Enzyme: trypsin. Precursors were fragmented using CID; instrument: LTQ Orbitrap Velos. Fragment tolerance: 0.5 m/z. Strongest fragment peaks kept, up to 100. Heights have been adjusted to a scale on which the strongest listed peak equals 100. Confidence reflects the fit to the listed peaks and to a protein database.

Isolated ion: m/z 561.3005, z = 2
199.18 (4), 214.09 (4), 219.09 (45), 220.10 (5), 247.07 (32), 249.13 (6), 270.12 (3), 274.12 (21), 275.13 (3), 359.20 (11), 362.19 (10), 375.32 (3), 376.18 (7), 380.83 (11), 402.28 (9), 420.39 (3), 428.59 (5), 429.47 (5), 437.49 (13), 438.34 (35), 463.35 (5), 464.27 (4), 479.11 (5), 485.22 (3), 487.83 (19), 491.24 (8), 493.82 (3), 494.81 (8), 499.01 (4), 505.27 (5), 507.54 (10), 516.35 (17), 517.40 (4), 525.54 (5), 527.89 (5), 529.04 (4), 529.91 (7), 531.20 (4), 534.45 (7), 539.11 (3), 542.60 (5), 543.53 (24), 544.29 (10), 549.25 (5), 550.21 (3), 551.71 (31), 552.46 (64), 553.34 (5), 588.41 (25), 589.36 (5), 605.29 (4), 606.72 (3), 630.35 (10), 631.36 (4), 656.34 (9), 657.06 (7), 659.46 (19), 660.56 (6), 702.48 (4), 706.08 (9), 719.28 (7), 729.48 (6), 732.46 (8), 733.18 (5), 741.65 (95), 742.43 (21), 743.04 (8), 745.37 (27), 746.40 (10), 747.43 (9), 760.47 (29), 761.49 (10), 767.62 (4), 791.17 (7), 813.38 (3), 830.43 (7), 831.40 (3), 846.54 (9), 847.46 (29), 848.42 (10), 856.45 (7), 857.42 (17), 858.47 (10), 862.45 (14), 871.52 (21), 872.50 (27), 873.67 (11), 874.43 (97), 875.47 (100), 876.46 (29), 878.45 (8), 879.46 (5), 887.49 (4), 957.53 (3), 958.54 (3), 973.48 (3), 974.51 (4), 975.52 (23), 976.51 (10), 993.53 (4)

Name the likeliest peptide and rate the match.
1. FVDTAGRVEK 99%

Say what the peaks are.
y3 +VEK 375.32
y5 +GR 588.41
y6 +A 659.46
y7 +T 760.47
y7++ 380.83
y8 +D 875.47
y8++ 438.34
y9 +V 974.51
y9++ 487.83
b2 +FV 247.07
b3 +D 362.19
b4 +T 463.35
b8 846.54
b9 +E 975.52
b5-H2O 516.35
b7-H2O 729.48
b9-NH3 958.54
a2 219.09
precursor-H2O++ 552.46
b5-H2O iso1 517.40
y5 iso1 589.36
y6 iso1 660.56
y7 iso1 761.49
y8 iso1 876.46
b9 iso1 976.51

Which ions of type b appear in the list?
b2, b3, b4, b8 and b9.

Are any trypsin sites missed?
Yes, 1: after R7.

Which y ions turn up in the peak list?
y3, y5, y6, y7, y8 and y9.